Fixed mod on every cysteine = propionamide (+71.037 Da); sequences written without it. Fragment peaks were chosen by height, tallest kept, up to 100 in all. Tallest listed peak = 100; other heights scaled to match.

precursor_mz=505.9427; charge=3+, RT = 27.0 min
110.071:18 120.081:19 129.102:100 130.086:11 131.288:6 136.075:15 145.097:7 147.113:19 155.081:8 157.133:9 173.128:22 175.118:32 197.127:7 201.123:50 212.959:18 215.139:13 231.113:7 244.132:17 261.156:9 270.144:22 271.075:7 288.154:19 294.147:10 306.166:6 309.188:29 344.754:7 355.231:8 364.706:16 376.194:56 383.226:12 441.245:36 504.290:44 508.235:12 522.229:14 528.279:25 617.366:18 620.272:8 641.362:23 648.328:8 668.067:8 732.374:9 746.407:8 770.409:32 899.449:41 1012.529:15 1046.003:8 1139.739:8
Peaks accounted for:
y1+	175.118
y4-NH3++	244.132
y5++	309.188
y6-H2O++	364.706
y3+	376.194
y4+	504.290
b4+	528.279
y5+	617.366
b5+	641.362
y6+	746.407
b6+	770.409
b7+	899.449
b8+	1012.529
Top candidate: LREEIEELKSNR - very strong
PTMs: none; Formula: C63H110N20O23; Theoretical neutral mass: 1514.8053 Da; Precursor mass error: +0.7 ppm; Intensity explained: 40%; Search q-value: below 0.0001; From protein: General vesicular transport factor p115 (USO1, P41541); Organism: Bos taurus; Precursor neutral mass: 1514.806 Da

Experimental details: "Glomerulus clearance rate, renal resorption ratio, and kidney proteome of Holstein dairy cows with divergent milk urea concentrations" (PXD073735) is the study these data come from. organism=Bos taurus. Recorded for this sample: strain: German Holstein; material: kidney cortex and medulla; medium: total mixed ration, 15% crude protein. The protease used was trypsin. The measurements were made on Q Exactive HF.